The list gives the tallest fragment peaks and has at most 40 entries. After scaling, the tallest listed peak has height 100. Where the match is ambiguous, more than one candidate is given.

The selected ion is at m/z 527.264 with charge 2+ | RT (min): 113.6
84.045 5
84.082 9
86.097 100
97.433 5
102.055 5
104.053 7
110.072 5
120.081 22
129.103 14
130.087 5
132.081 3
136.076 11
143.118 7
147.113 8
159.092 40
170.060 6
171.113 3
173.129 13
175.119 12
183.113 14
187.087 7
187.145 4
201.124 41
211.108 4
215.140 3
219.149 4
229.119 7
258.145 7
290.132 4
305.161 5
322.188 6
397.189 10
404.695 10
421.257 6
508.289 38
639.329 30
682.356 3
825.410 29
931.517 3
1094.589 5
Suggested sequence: EVWMSVFR [very strong]
Chemical formula: C49H72N12O12S | Share of listed intensity explained: 53% | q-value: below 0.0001 | Protein match: Lysine-specific demethylase 2A (Kdm2a, P59997) | Position in protein: 895-902 | Taxon: Mus musculus
Marked peaks:
a2	201.124
W immonium	159.092
y4	508.289
y5	639.329
y6	825.410
F immonium	120.081
y1	175.119
b3-H2O	397.189
y6-NH3++	404.695
M immonium	104.053
b2	229.119
y3	421.257
y2	322.188
E-H2O immonium	84.045
y2-NH3	305.161
a1	102.055
b2-H2O	211.108

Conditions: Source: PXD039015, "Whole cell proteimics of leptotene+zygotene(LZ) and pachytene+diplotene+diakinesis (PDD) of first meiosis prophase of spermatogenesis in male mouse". Biological source: Mus musculus. Proteins were digested with trypsin. Precursors were fragmented using HCD; instrument: Q Exactive Plus.